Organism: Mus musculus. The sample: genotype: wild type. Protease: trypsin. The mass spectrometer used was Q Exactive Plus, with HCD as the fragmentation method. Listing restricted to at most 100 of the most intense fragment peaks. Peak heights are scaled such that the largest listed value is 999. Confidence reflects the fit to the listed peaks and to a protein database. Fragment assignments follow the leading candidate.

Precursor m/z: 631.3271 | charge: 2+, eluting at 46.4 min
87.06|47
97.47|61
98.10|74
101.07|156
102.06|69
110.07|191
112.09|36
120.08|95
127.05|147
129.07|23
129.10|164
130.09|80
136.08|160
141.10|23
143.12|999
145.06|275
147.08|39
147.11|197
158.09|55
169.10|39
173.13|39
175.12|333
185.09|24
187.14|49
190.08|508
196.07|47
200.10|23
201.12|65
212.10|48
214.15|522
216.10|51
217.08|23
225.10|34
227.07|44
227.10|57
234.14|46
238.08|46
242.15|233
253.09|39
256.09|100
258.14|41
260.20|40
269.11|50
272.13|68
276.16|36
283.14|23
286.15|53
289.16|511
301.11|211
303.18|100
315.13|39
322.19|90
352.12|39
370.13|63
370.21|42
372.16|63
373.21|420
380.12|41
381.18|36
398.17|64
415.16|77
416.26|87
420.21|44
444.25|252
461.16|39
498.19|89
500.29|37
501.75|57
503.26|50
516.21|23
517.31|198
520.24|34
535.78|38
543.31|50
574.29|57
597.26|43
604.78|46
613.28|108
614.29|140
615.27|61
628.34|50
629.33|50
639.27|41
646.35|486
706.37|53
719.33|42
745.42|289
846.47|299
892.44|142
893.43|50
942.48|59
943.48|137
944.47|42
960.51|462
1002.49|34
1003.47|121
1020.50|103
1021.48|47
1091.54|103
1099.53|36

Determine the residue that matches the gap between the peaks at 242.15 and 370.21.
Gap 128.06: glutamine (Q), residue mass 128.06.

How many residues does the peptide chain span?
Number of residues: 11.

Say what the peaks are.
147.11,y1+ +K
276.16,y2+ +E
373.21,y3+ +P
444.25,y4+ +A
543.31,y5+ +V
706.37,y6+ +Y
892.44,y8+ +GE
1020.50,y9+ +Q
1091.54,y10+ +A
242.15,b2+ +[+57.0215]-LA
370.21,b3+ +Q
719.33,b6+ +GEY
129.10,y1-H2O+
130.09,y1-NH3+
258.14,y2-H2O+
1002.49,y9-H2O+
1003.47,y9-NH3+
501.75,y9-H2O++
143.12,a1+
214.15,a2+
315.13,int QGE
101.07,immonium Q
102.06,immonium E
136.08,immonium Y

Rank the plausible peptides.
1. [+57.0215]-LAQGEYVAPEK, probability 85%